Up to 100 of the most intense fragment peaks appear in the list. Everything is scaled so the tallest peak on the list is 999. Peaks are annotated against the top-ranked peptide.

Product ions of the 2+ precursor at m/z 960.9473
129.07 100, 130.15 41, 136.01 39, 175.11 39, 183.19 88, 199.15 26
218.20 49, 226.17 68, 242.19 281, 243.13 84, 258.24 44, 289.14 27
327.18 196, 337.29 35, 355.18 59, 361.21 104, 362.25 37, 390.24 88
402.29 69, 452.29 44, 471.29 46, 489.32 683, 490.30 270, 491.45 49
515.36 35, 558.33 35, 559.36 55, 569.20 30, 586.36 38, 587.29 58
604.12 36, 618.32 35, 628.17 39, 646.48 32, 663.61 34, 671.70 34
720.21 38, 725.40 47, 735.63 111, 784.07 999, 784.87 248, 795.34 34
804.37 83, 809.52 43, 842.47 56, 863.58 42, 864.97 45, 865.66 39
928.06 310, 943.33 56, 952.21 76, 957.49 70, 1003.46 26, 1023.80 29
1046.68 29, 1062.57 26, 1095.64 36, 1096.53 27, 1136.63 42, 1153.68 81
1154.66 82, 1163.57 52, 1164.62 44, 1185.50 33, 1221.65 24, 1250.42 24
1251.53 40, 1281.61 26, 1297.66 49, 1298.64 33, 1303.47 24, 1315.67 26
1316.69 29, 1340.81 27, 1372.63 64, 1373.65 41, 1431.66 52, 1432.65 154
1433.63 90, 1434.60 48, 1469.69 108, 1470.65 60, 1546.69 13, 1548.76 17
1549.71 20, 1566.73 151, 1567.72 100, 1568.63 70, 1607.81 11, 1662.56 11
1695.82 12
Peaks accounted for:
175.11 → y1 +R
390.24 → y4 +SAG
618.32 → y6 +LD
842.47 → y8 +SH
957.49 → y9 +D
1315.67 → y12 +GWD
1372.63 → y13 +G
1469.69 → y14 +P
735.63 → y14²⁺
1566.73 → y15 +P
784.07 → y15²⁺
242.19 → b3 +SGP
355.18 → b4 +L
452.29 → b5 +P
1303.47 → b13
1297.66 → y12-H2O
1548.76 → y15-H2O
1549.71 → y15-NH3
337.29 → b4-H2O
327.18 → a4
1373.65 → y13 isotope
1470.65 → y14 isotope
1567.72 → y15 isotope
Leading candidate: SGPLPPGGWDDSHLDSAGR
Estimated probability: 99%
Could also be: none found
Modifications: none; Molecular formula: C82H121N25O29; Calculated mass: 1919.8762 Da; Precursor mass error: +2.0 ppm; Backbone bonds with an ion: 10 of 18; Source protein: Acetyl-coenzyme A transporter 1 (SLC33A1, O00400); Protein positions: 27-45; Taxon: Homo sapiens; Order not shown by the fragments: S1-P3, G8-D10, S12-H13, L14-D15, S16-G18

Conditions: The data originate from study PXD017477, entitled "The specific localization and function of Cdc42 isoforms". Sample organism: Homo sapiens. GFP-Trap pull-down from transfected HEK cell lysates, on-bead trypsin/LysC digestion, C18 StageTip desalting; nanoLC C18 50 cm, 100 min gradient, Orbitrap Fusion with HCD and ion-trap MS/MS; Sequest HT/Proteome Discoverer search results (.msf). Recorded for this sample: strain: HEK; material: cell lysate; extract: GFP-Trap immunoprecipitation, on-bead trypsin/LysC digest; time: 2 days after transfection. The sample was digested using trypsin. Peptides were fragmented with HCD and the spectra were recorded on Orbitrap Fusion. Expect fragment mass errors of up to 0.5 m/z.